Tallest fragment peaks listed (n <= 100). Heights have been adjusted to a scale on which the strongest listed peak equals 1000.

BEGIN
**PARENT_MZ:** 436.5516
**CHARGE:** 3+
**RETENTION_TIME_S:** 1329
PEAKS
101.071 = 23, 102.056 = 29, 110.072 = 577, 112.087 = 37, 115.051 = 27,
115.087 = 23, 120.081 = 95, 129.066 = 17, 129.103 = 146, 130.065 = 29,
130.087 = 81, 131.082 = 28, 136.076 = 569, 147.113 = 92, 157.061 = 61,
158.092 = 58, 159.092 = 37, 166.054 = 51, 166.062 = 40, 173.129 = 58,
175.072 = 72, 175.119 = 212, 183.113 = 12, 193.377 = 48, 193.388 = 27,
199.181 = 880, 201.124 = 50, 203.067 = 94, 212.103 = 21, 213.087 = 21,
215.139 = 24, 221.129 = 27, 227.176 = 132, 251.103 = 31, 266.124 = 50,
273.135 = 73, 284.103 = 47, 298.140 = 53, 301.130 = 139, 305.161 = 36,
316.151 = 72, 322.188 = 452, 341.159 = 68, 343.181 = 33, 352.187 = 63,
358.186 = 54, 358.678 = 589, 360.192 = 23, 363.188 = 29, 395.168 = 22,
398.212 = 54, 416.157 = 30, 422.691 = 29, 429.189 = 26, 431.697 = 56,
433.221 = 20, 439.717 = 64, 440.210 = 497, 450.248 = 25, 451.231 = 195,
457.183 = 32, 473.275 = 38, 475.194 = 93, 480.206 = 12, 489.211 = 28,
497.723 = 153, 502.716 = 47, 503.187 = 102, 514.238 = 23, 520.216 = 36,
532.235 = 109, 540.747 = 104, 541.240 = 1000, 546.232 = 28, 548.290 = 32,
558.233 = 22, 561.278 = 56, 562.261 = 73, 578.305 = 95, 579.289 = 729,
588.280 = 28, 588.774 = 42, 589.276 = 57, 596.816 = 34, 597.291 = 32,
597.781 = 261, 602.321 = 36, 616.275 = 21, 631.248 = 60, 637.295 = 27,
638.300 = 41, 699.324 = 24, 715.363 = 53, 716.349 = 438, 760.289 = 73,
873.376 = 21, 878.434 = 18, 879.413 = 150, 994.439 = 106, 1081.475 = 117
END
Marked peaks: 175.119 y1 | 322.188 y2 | 451.231 y3 | 579.289 y4 | 716.349 y5 | 358.678 y5^2 | 879.413 y6 | 440.210 y6^2 | 994.439 y7 | 497.723 y7^2 | 1081.475 y8 | 541.240 y8^2 | 597.781 y9^2 | 227.176 b2 | 158.092 y1-17 | 305.161 y2-17 | 433.221 y3-18 | 561.278 y4-18 | 562.261 y4-17 | 699.324 y5-17 | 431.697 y6-17^2 | 489.211 y7-17^2 | 532.235 y8-18^2 | 588.774 y9-18^2 | 199.181 a2 | 173.129 internal-IS-28 | 175.072 internal-SD-28 | 183.113 internal-IS-18 | 201.124 internal-IS | 203.067 internal-SD | 266.124 internal-HQ | 273.135 internal-YH-28 | 298.140 internal-ISD-18 | 301.130 internal-YH | 316.151 internal-ISD | 395.168 internal-HQQ[Deamidated] | 416.157 internal-DYH | 429.189 internal-YHQ | 503.187 internal-SDYH | 558.233 internal-YHQQ[Deamidated] | 101.071 Imm-Q | 110.072 Imm-H | 112.087 Imm-R-17 | 120.081 Imm-F | 136.076 Imm-Y | 589.276 y9-18^2 iso1
Proposed sequence: IISDYHQQ[Deamidated]FR - good; else IISDYHQ[Deamidated]QFR - speculative
Localization is not certain.
Mass error: +1.8 ppm
Matched intensity: 79%
Backbone bonds with an ion: 9 of 9
From protein: Apolipoprotein B-100 (APOB, P04114)
Species: Homo sapiens
Observed mass: 1306.633 Da
Residues the ladder does not order: none

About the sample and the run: Origin (species): Homo sapiens. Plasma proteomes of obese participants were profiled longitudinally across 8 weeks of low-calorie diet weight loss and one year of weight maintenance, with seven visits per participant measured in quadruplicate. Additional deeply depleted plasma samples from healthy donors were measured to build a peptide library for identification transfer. Sample details: material: blood plasma. Peptides were produced with trypsin as the protease. For these spectra the fragmentation method was HCD.